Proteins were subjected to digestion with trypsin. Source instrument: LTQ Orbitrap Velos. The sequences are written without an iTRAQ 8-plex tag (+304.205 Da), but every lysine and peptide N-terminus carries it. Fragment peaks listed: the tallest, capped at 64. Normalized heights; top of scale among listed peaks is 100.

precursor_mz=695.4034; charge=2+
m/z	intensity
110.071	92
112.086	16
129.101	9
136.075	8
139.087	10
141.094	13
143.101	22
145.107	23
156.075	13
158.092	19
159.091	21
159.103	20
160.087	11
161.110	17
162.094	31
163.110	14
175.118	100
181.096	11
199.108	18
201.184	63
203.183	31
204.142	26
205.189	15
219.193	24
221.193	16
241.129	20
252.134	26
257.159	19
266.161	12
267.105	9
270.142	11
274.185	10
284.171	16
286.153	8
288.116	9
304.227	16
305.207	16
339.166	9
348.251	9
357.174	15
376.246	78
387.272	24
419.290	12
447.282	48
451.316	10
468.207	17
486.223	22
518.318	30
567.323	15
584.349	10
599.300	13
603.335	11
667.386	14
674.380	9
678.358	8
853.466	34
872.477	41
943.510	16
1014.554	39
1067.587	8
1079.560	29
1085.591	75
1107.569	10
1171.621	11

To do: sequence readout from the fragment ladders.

The precursor at m/z 695.4034, charge 2+, has a neutral mass of 1388.792 Da.

y ions, from the C-terminus, starting at water plus a proton (19.018):
y1 175.118: +156.100 = R
y2 274.185: +99.067 = V
y3 387.272: +113.087 = L/I
y5 603.335: +216.063 = a gap that could be D + T, or E + S
y6 674.380: +71.045 = A
y8 872.477: +198.097 = a gap that could be P + T
y9 943.510: +71.033 = A
y10 1014.554: +71.044 = A
How far from the last y ion to MH+? 375.25 = A with the terminal +304.21

The b-ion series, read from the N-terminus, with a start of 1.007 (one proton):
b1 376.246: +375.239 = A with the terminal +304.21
b2 447.282: +71.036 = A
b3 518.318: +71.036 = A

That gives AAA<gap 198.097>A<gap 216.063>LVR; these steps do not settle the rest. Read L as L or I.

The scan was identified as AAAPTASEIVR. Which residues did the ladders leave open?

- PT: calculated 198.100, observed 198.097
- SE: calculated 216.075, observed 216.063
Whole peptide: calculated 1388.793 Da, measured 1388.792.

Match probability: 99%
Peak assignments: 175.118 -> y1, 376.246 -> b1, 447.282 -> b2, 872.477 -> y8, 1014.554 -> y10, 518.318 -> b3, 252.134 -> internal APT-H2O, 387.272 -> y3, 158.092 -> y1-NH3, 257.159 -> y2-NH3, 112.086 -> imm. R-NH3, 943.510 -> y9, 357.174 -> internal PTAS, 599.300 -> internal PTASEI, 419.290 -> a2, 603.335 -> y5, 270.142 -> internal APT, 274.185 -> y2, 348.251 -> a1, 674.380 -> y6, 288.116 -> internal ASE